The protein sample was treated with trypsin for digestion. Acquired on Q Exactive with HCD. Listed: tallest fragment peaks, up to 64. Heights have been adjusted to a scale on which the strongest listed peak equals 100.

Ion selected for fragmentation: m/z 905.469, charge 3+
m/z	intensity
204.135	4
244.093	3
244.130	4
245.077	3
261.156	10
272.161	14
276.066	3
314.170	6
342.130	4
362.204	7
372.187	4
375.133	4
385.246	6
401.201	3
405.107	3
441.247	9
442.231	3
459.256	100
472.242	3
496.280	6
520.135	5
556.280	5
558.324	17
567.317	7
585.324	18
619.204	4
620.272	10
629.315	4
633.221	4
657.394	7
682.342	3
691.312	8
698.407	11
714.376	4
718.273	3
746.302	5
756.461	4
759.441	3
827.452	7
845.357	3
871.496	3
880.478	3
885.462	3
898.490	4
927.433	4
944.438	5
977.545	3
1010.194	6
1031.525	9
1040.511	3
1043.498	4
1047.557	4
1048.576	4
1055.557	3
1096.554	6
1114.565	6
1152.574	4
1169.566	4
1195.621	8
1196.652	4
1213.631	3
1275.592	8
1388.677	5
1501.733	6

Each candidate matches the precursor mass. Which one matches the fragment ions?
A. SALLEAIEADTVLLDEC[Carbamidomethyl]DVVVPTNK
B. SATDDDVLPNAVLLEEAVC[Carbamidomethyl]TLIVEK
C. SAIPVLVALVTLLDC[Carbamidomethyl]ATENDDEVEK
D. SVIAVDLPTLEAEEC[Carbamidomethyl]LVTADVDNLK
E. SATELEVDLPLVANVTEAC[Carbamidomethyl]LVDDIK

Candidate A: SALLEAIEADTVLLDEC[Carbamidomethyl]DVVVPTNK.

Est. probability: 99%
Annotated peaks: [(261.16, "y2"), (362.20, "y3"), (459.26, "y4"), (558.32, "y5"), (657.39, "y6"), (756.46, "y7"), (871.50, "y8"), (1031.53, "y9"), (1275.59, "y11"), (1388.68, "y12"), (272.16, "b3"), (385.25, "b4"), (585.32, "b6"), (698.41, "b7"), (827.45, "b8"), (898.49, "b9"), (1114.57, "b11"), (1213.63, "b12"), (244.13, "y2-NH3"), (441.25, "y4-H2O"), (442.23, "y4-NH3"), (496.28, "b5-H2O"), (567.32, "b6-H2O"), (880.48, "b9-H2O"), (1096.55, "b11-H2O"), (1195.62, "b12-H2O"), (245.08, "int(DE)"), (276.07, "int(C[Carbamidomethyl]D)"), (314.17, "int(LEA)"), (375.13, "int(C[Carbamidomethyl]DV)"), (405.11, "int(DEC[Carbamidomethyl])"), (520.14, "int(DEC[Carbamidomethyl]D)")]